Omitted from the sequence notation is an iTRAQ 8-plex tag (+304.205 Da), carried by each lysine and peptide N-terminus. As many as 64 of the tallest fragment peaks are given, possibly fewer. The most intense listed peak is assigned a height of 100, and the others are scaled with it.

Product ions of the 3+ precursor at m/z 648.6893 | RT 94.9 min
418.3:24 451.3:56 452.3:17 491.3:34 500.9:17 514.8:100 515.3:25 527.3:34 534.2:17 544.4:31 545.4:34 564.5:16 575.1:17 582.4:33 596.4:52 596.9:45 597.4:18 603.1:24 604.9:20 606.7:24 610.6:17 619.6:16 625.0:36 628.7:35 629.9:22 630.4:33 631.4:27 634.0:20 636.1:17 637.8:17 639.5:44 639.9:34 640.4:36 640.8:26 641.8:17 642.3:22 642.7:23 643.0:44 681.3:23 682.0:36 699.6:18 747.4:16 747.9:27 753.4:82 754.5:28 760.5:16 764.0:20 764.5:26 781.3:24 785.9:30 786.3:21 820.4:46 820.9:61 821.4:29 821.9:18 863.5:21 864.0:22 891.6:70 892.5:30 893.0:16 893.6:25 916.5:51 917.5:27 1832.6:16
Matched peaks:
mz,ion
451.3,y1 +K
582.4,y2 +M
753.4,y4 +GN
916.5,y5 +Y
527.3,y6^2 +H
764.0,y11^2
418.3,b1 +L
760.5,b5
891.6,b6 +M
514.8,b7^2 +H
596.4,b8^2 +Y
625.0,b9^2 +G
682.0,b10^2 +N
747.4,b11^2 +M
491.3,a2
643.0,precursor-H2O^3
452.3,y1 M+1
754.5,y4 M+1
892.5,b6 M+1
917.5,y5 M+1
Proposed sequence: LTGAIMHYGNMK
Assignment confidence: very high, 99%
Could also be: -
PTMs: only the fixed ones
Molecular formula: C72[13C]14H142N22[15N]2O22S2
Precursor mass error: -6.2 ppm
Backbone bonds with an ion: 8 of 11
Order not fixed by the main ion series: T2-I5

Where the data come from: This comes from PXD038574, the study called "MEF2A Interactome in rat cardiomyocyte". The material is from Rattus norvegicus. Recorded for this sample: strain: Sprague Dawley; material: primary neonatal cardiomyocytes; treatment: anti-Flag immunoprecipitation; medium: DMEM/F12 with 10% fetal bovine serum; mixed conditions: 3 Flag-MEF2A transfected and 3 non-transfected control IPs. The proteins had been digested by trypsin. The peptide ions were fragmented by CID; the mass spectrometer was Orbitrap Fusion. Low-resolution MS/MS; allow 0.5 m/z on fragment masses.